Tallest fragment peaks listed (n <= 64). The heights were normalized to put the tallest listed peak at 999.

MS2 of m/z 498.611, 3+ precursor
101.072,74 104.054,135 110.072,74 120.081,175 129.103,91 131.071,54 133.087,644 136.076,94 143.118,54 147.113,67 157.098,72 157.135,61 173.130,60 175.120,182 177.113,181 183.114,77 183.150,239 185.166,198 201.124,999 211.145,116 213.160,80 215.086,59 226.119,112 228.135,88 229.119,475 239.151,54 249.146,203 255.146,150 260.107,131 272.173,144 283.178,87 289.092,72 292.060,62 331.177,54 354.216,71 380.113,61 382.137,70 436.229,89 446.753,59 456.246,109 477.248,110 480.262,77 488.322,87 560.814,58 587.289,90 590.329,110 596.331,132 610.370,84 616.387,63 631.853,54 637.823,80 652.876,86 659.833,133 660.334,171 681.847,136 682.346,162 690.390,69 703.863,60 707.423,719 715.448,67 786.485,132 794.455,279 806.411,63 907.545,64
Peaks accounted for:
175.120  y1 +R
272.173  y2 +P
249.146  y4(2+) +PQ
610.370  y5 +L
707.423  y6 +P
354.216  y6(2+)
794.455  y7 +S
907.545  y8 +L
229.119  b2 +DL
456.246  b5 +VGA
587.289  b6 +M
255.146  y2-17
480.262  y4-17
690.390  y6-17
201.124  a2
129.103  internal VG-28
157.098  internal VG
183.150  internal PL-28
185.166  internal LV-28
211.145  internal PL
213.160  internal LV
226.119  internal PQ
228.135  internal VGA
260.107  internal GAM
101.072  imm. Q
104.054  imm. M
Shortlist:
#1 DLVGAMLSPLPQPR, probability 0.99
Mods: none
Calculated mass: 1492.8072 Da
Explained intensity: 56%
Cleavages seen: 9 of 13
From protein: Serine/threonine-protein kinase/endoribonuclease IRE2 (ERN2, Q76MJ5)
Location: 756-769
Species: Homo sapiens
Measured neutral mass: 1492.811 Da
Residues whose order the peaks leave open: D1-L2, V3-A5, P11-Q12

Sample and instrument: The origin of the sample is Homo sapiens. Sample conditions: material: colorectal tissue, microdissected cells (FFPE); clinical group: cancer. The digestion used trypsin. Ion dissociation was performed by HCD.